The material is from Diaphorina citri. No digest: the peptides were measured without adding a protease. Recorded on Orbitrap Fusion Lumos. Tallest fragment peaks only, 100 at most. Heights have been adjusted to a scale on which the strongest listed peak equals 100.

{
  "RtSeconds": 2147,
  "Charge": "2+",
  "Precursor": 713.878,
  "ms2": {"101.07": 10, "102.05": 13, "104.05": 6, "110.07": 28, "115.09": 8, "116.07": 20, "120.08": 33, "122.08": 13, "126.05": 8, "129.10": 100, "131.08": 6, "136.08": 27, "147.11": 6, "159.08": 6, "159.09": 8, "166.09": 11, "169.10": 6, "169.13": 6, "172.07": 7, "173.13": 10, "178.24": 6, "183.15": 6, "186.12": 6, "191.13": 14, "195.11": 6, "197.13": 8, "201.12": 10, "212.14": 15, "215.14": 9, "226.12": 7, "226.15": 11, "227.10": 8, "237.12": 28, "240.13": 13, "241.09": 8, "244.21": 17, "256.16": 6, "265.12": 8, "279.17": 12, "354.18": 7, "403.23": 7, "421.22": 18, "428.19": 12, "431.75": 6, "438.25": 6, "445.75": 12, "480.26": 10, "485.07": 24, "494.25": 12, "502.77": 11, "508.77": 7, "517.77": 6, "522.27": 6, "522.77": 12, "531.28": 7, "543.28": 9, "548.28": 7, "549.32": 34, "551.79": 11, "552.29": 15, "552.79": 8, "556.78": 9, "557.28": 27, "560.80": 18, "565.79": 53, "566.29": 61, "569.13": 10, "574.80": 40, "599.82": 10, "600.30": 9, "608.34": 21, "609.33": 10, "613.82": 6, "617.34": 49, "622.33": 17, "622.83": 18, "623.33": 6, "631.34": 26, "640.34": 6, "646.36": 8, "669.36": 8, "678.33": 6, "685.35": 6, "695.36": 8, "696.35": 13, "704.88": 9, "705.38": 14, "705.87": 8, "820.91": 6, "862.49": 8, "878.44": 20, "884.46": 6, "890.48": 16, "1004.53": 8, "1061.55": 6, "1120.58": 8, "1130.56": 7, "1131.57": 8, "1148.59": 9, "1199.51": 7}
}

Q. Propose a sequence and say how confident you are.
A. TYRKPPFNGSIF
Posterior probability: 0.99

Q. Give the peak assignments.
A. imm. F (120.08), imm. Y (136.08), y(1) (166.09), int NG (172.07), int SI-CO (173.13), int PP (195.11), int SI (201.12), int KP (226.15), a(2) (237.12), b(2) (265.12), y(2) (279.17), b(3) (421.22), b(7)++ (445.75), b(8)-NH3++ (494.25), b(8)++ (502.77), b(9)-H2O++ (522.27), b(9)-NH3++ (522.77), b(9)++ (531.28), b(4) (549.32), b(10)-H2O++ (565.79), b(10)-NH3++ (566.29), b(10)++ (574.80), b(11)-H2O++ (622.33), b(11)-NH3++ (622.83), b(11)++ (631.34), b(5) (646.36), precursor-H2O++ (704.88), precursor-H2O++ M+1 (705.38), y(8) (878.44), b(7) (890.48), b(8) (1004.53), b(9) (1061.55), b(10)-H2O (1130.56), b(10)-NH3 (1131.57), b(10) (1148.59)

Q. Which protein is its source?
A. SIFamide (LOC103506286, A0A1S3CVV7), residues 24 to 35.

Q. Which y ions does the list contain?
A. y1, y2 and y8.